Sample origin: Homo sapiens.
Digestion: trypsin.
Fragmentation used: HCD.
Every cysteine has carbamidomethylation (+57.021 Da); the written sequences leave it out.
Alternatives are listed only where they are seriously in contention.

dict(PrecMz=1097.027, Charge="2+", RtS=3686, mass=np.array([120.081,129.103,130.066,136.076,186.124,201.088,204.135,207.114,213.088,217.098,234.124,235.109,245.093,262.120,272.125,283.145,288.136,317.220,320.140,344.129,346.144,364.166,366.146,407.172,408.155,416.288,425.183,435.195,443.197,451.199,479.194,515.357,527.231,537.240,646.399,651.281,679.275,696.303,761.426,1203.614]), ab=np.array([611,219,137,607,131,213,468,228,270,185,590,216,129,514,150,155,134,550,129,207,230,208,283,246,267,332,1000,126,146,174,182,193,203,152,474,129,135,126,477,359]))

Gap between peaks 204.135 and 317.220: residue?
The separation is 113.085, consistent with leucine or isoleucine (L/I) at residue mass 113.084.

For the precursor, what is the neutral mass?
2192.039 Da, i.e. (m/z − 1.00728) × 2.

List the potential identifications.
NFYAEAFFPDMVN(+0.98)MVVLGK 99%

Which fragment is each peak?
b3 = 425.183, immonium F = 120.081, immonium Y = 136.076, a2 = 234.124, y3 = 317.220, b2 = 262.120, y7 = 761.426, y6 = 646.399, y2 = 204.135, y11 = 1203.614, y4 = 416.288, int PD = 213.088, b3-17 = 408.155, b3-18 = 407.172, int DMV = 346.144, int YA-28 = 207.114, y1-18 = 129.103, int YA = 235.109, int AE = 201.088, int PDM = 344.129, y5 = 515.357, b4-17 = 479.194, int AEA = 272.125, int PDMV = 443.197, b6-17 = 679.275, y2-18 = 186.124, b2-17 = 245.093, b6 = 696.303

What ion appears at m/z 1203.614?
m/z 1203.614 is y11: the last 11 residues (PDMVNMVVLGK), charge 1+.

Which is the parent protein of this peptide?
Protein-arginine deiminase type-1 (PADI1, Q9ULC6), residues 576 to 594.